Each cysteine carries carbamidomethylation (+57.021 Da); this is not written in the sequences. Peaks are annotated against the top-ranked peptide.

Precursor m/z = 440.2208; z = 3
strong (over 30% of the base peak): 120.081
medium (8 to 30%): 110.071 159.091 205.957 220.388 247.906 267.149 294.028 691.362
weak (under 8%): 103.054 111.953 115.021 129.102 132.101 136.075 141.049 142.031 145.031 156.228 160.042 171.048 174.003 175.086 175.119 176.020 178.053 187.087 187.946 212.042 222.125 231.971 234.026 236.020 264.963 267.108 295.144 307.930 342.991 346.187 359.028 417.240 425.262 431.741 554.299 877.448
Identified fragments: y1 +R (175.119) | y3 +HI (425.262) | y4 +E (554.299) | y5 +H (691.362) | y5^2+ (346.187) | y6 +W (877.448) | b2 +FF (295.144) | a2 (267.149) | internal-HE (267.108) | imm H (110.071) | imm F (120.081) | imm W (159.091)
Match: FFFWHEHIR, secure
Formula: C67H83N17O12
Error: -0.1 ppm
Share of listed intensity explained: 55%
Bond coverage: 6 of 8
Observed mass: 1317.641 Da

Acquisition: Enzyme used for proteolysis: trypsin. The mass spectrometer used for acquisition was Orbitrap Fusion. Where isotope peaks gave a fragment's charge, it was converted to its singly charged m/z.